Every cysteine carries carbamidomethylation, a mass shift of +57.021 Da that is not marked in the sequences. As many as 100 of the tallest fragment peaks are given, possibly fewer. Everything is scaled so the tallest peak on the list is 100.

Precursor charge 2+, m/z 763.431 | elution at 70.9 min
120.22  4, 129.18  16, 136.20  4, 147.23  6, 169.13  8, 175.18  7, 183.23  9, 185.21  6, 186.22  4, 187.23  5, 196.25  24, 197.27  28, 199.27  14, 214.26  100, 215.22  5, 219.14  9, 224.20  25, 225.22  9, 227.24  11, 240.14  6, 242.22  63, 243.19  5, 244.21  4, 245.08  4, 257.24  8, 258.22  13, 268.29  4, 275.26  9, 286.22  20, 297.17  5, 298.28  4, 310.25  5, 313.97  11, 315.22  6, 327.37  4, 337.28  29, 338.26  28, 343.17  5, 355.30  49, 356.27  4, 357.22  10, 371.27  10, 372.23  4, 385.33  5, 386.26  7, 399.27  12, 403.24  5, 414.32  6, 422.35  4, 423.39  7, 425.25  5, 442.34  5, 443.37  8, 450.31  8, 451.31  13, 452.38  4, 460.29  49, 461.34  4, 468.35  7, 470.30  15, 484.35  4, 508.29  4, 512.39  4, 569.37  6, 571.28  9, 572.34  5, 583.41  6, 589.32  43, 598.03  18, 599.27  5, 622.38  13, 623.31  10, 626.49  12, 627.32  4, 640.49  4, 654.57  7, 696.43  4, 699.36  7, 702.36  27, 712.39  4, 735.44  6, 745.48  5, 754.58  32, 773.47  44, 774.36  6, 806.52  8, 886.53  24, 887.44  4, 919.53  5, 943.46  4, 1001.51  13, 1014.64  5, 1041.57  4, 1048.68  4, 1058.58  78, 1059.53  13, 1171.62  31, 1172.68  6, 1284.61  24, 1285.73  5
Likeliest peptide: QILLGDIAIEGQQK - 0.99
Mods: none; Chemical formula: C67H116N18O22; Bond coverage: 12 of 13; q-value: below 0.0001; Precursor neutral mass: 1524.847 Da; Stretches of unproven order: Q1-I2
Peak assignments: 147.23 (y1), 275.26 (y2), 403.24 (y3), 460.29 (y4), 589.32 (y5), 702.36 (y6), 773.47 (y7), 886.53 (y8), 1001.51 (y9), 1058.58 (y10), 1171.62 (y11), 1284.61 (y12), 242.22 (b2), 355.30 (b3), 468.35 (b4), 640.49 (b6), 129.18 (y1-H2O), 257.24 (y2-H2O), 258.22 (y2-NH3), 385.33 (y3-H2O), 386.26 (y3-NH3), 442.34 (y4-H2O), 571.28 (y5-H2O), 1041.57 (y10-NH3), 224.20 (b2-H2O), 337.28 (b3-H2O), 450.31 (b4-H2O), 451.31 (b4-NH3), 508.29 (b5-NH3), 622.38 (b6-H2O), 735.44 (b7-H2O), 806.52 (b8-H2O), 919.53 (b9-H2O), 1048.68 (b10-H2O), 214.26 (a2), 327.37 (a3), 754.58 (parent-H2O 2+), 356.27 (b3 M+1), 452.38 (b4-NH3 M+1), 461.34 (y4 M+1), 774.36 (y7 M+1), 887.44 (y8 M+1), 1059.53 (y10 M+1), 1172.68 (y11 M+1), 1285.73 (y12 M+1)

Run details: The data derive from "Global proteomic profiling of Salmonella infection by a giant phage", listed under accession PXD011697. Recorded for this sample: organism: Salmonella enterica serovar Typhimurium; material: cells; medium: M9CA medium with glucose. The digest was prepared with trypsin. For these measurements the instrument was Orbitrap Fusion Lumos. MS2 resolution: low (0.5 m/z tolerance).